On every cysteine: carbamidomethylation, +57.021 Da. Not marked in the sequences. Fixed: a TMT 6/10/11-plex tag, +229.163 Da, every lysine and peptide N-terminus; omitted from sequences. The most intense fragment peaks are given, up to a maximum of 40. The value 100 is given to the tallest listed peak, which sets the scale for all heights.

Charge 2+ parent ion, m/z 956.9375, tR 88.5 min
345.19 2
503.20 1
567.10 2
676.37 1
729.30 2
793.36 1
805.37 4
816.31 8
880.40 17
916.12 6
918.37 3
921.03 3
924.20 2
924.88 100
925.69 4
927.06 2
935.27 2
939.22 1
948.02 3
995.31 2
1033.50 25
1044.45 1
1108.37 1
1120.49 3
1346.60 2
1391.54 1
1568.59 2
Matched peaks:
1033.50  b(7)
880.40  y(7)
805.37  b(5)
918.37  b(6)
948.02  p-H2O++
1120.49  b(8)
1346.60  b(10)
345.19  b(1)
793.36  y(6)
676.37  b(4)
ID: DISMEIDSPENM(+15.99)MR
Confidence: 50%
Competing matches: DISMEIDSPENMM(+15.99)R, probability 50%
The fragments leave the site open.
Protein: Coiled-coil domain-containing protein 6 (CCDC6, Q16204) | Residues: 247-260 | Neutral mass: 1911.860 Da

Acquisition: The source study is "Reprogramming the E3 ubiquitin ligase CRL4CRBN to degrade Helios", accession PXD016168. Biological source: Homo sapiens. Sample conditions: run type: fraction series; strain: Jurkat; material: cells; health: T-cell acute lymphoblastic leukemia cell line; time: 4 hours; tmt channels: vehicle (DMSO) x3, ALV1 1 µM, ALV2 1 µM; fraction: 1. Protease for the digest: trypsin. Run on Orbitrap Fusion Lumos, fragmented with CID. Low-resolution MS/MS; allow 0.5 m/z on fragment masses.